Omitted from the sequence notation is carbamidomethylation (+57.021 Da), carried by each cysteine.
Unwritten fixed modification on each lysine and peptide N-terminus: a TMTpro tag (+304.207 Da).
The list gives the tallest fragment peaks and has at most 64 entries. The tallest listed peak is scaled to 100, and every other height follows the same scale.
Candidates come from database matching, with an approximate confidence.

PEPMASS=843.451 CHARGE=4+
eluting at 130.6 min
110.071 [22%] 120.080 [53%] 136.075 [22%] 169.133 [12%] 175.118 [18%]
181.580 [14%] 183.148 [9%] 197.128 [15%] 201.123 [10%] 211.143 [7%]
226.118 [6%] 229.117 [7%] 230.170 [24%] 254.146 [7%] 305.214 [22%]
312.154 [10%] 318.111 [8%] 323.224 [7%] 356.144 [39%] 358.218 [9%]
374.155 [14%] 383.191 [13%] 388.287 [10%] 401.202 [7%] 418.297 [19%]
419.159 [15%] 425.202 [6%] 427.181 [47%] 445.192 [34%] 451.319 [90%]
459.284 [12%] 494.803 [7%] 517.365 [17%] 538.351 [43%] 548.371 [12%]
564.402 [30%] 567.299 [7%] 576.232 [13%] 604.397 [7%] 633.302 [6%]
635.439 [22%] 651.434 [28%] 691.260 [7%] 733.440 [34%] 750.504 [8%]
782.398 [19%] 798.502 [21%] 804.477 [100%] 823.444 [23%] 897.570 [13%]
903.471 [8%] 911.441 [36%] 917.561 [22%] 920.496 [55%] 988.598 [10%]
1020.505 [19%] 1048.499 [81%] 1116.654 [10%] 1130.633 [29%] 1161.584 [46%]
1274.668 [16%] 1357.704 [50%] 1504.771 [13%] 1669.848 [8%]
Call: YAQDEHLITFFVPVFEPLPPQYFIR
Probability: 90%
PTMs: only the fixed ones; Monoisotopic mass: 3369.7763 Da; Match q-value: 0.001; Source protein: U5 small nuclear ribonucleoprotein 200 kDa helicase (Snrnp200, Q6P4T2); Location: 1245-1269; Organism: Mus musculus
Ions assigned: y1 at 175.12 | y6 at 823.44 | y7 at 920.50 | y9 at 1130.63 | b4 at 782.40 | b5 at 911.44 | b6 at 1048.50 | b7 at 1161.58 | b8 at 1274.67 | b11 at 1669.85 | y7-NH3 at 903.47 | b9-H2O at 1357.70 | b10-H2O at 1504.77 | a6 at 1020.51 | internal PPQYF at 633.30 | imm H at 110.07 | imm F at 120.08 | imm Y at 136.08 | cleaved tag at 305.21

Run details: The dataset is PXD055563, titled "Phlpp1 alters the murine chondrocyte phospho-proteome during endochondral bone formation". The sample analysed here came from Mus musculus. The peptides result from digestion with trypsin. For these measurements the instrument was Orbitrap Fusion Lumos.